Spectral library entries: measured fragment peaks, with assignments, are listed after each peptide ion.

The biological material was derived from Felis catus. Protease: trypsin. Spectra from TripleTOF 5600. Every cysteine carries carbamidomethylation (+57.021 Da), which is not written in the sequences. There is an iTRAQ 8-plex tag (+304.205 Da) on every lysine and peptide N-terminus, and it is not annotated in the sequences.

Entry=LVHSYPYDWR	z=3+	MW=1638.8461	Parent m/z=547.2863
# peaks
361.201:10000 y2
110.073:8677 imm(H)
418.294:8413 b1
517.362:6816 b2
175.120:2076 y1
736.318:1924
736.344:1877 y5
376.152:1841 PYD internal
159.094:1687 imm(W)
305.210:1431
136.079:1357
233.131:1256 YP-CO internal
201.184:1185
723.444:1185 b4-H2O
390.299:1166 a1
451.319:1107
654.424:1083 b3
344.173:1047 y2-NH3
143.106:953
986.412:876
225.100:874 HS internal
741.455:825 b4
145.102:810
489.372:764 a2
141.096:720
179.093:638
203.184:637
304.228:602
219.194:593
299.153:575
205.192:547
261.124:526 YP internal
158.095:521 y1-NH3
163.110:519
327.149:493
609.437:482
147.111:474
305.211:474
987.463:473
207.088:447 HS-H2O internal
139.090:438
149.117:438
639.292:436 y4
736.368:422
161.112:419
274.119:418 DW-CO internal
986.442:411 y7
221.197:401
223.111:374
900.405:366
899.419:365 y6
417.299:364
223.202:345
130.066:338
566.346:338
302.115:336 DW internal
858.518:318
549.294:310
376.252:300
720.319:294
313.188:292
145.115:291
304.167:291
695.449:289
$$$$
Match probability: 0.99

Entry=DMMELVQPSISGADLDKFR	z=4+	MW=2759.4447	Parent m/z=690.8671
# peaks
811.360:10000 b4
420.235:5186 b1
924.440:4128 b5
551.271:3918 b2
682.319:2783 b3
1609.888:1825 y12
201.182:1812
812.386:1674
185.090:1542 PS internal
783.368:1448 a4
175.117:1212 y1
1312.709:1112 y9
173.126:1042 SI-CO internal
551.297:1028
812.328:1020
1720.951:988 y13-NH3
219.193:959
451.320:880
924.480:858
205.190:853
157.094:845 PS-CO internal
1512.818:818 y11
143.102:809
145.101:809
305.213:797 tag ion
1312.702:783
203.183:776
136.075:759
167.079:759 PS-H2O internal
1312.728:734
1312.756:690
754.486:661 y3
1023.498:646 b6
754.461:603
754.511:599
654.317:598 a3
982.595:589 y5
925.415:551
1225.664:549 y8
896.468:523
754.491:512
450.283:501
1305.713:497
1312.658:477
208.109:466
805.423:450
982.589:450
896.437:441
221.195:428
104.053:417 imm(M)
228.133:416 VQ internal
261.090:415 ME internal
523.293:415 a2
110.069:405
223.200:405
1151.585:388 b7
201.122:380 SI internal
1023.545:380
139.084:370
147.110:367
280.165:366
1008.540:364
884.511:361
159.087:356
$$$$
Match probability: 0.99